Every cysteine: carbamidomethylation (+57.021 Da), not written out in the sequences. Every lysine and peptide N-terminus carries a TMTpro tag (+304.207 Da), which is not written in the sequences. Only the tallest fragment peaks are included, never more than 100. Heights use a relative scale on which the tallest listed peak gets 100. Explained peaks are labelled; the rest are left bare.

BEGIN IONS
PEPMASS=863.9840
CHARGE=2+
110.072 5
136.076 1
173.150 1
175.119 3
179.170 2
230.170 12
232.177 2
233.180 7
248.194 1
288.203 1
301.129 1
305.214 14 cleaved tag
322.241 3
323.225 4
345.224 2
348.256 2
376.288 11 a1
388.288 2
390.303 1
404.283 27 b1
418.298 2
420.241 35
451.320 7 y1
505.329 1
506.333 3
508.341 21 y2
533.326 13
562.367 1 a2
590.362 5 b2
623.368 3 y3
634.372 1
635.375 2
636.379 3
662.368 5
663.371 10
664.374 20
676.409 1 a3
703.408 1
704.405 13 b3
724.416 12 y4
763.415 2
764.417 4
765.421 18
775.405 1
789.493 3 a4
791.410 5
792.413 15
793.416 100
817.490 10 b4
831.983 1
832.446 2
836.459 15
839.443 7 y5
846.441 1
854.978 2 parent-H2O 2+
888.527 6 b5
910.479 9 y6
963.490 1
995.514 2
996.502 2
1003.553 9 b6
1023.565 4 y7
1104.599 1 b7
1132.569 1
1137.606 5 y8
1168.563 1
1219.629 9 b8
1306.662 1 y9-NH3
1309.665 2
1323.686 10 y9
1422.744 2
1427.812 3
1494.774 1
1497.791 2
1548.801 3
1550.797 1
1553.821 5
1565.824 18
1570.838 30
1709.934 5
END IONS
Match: VWNLADTDGK
Confidence: near certain
Also possible: none
Calculated mass: 1725.9547 Da | Cleavages seen: 9 of 9 | Protein match: Epidermal growth factor receptor substrate 15 isoform X1 (EPS15, A0A9F2WF17) | Species: Python bivittatus | Precursor neutral mass: 1725.953 Da

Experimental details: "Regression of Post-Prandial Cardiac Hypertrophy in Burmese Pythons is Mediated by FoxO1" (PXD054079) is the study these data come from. Sample species: Python bivittatus. Sample conditions: material: heart ventricle tissue; mixed: pooled feeding timepoints (TMT multiplex). Protein digestion was performed with trypsin. Acquisition instrument: Q Exactive HF-X. Fragment peaks have been charge-reduced to 1+ wherever their charge could be determined.